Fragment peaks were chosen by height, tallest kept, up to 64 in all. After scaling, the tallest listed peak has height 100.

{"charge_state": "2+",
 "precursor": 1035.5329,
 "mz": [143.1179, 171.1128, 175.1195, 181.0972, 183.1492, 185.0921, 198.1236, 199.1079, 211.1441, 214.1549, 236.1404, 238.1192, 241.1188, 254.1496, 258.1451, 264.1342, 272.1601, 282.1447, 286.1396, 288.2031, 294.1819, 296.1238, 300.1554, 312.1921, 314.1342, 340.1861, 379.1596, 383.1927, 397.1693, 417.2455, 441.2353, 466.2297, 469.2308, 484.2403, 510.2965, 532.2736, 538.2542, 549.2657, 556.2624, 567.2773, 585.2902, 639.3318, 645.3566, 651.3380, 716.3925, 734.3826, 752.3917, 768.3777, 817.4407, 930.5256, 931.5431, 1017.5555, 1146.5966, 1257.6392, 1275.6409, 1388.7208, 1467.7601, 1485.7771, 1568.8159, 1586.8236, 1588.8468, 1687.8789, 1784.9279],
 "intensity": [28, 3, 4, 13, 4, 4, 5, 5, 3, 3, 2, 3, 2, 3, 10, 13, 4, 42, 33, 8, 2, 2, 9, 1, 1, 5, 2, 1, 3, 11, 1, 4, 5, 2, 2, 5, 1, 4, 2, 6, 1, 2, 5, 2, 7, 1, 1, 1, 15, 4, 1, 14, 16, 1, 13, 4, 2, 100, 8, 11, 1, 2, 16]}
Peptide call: [Carbamidomethyl]-IDPTTPLEESITALDEIR
Estimated probability: 0.85
Alternative assignments: none of these (0.15)
Modifications: carbamidomethylation on the N-terminus | Calculated mass: 2069.0528 Da | Explained intensity: 88% | Bond coverage: 17 of 17 | Neutral mass: 2069.051 Da
Ion assignments: 143.12: a_1, 171.11: b_1, 175.12: y_1, 181.10: int PT-18, 183.15: int PL-28, 199.11: int PT, 211.14: int PL, 258.15: a_2, 282.14: int PTT-18, 286.14: b_2, 288.20: y_2, 294.18: int TPL-18, 296.12: int DPT-18, 300.16: int PTT, 312.19: int TPL, 314.13: int DPT, 340.19: int PLE, 383.19: b_3, 417.25: y_3, 441.24: int TPLE, 466.23: b_4-18, 469.23: int PLEE, 484.24: b_4, 532.27: y_4, 556.26: int PLEES, 567.28: b_5-18, 585.29: b_5, 639.33: int PTTPLE, 645.36: y_5, 716.39: y_6, 734.38: y_13-18^2+, 817.44: y_7, 930.53: y_8, 1017.56: y_9, 1146.60: y_10, 1257.64: y_11-18, 1275.64: y_11, 1388.72: y_12, 1467.76: y_13-18, 1485.78: y_13, 1568.82: y_14-18, 1586.82: y_14, 1687.88: y_15, 1784.93: y_16

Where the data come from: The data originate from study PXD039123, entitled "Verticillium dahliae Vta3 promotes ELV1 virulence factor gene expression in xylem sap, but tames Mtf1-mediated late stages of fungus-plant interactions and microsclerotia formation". Taxonomy: Verticillium dahliae JR2. The sample: strain: JR2; material: mycelium; medium: potato dextrose medium; time: 5 days growth; extract: GFP-Trap pull-down eluate. Enzyme used for proteolysis: trypsin. Recorded on Q Exactive HF. The software merged each recognised isotope cluster into one peak at charge 1.